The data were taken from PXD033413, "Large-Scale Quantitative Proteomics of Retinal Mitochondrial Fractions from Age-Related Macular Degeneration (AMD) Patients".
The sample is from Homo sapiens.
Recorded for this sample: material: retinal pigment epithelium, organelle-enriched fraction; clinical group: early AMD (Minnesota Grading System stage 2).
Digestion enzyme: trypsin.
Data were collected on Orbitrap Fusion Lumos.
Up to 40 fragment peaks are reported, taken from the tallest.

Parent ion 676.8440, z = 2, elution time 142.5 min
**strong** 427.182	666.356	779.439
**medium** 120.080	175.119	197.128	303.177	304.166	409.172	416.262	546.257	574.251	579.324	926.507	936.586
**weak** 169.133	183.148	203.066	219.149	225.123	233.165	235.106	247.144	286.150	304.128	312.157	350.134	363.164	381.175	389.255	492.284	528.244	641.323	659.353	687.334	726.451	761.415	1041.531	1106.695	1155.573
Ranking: {"(pyro)-ELSDFISYLQR": "moderate, 75%"}
Observed mass: 1351.673 Da
Ions assigned:
m/z 175.12: y1
m/z 303.18: y2
m/z 416.26: y3
m/z 579.32: y4
m/z 666.36: y5
m/z 779.44: y6
m/z 926.51: y7
m/z 1041.53: y8
m/z 225.12: b2
m/z 312.16: b3
m/z 427.18: b4
m/z 574.25: b5
m/z 687.33: b6
m/z 286.15: y2-NH3
m/z 409.17: b4-H2O
m/z 197.13: a2
m/z 546.26: a5
m/z 203.07: int. SD
m/z 350.13: int. SDF
m/z 120.08: Imm-F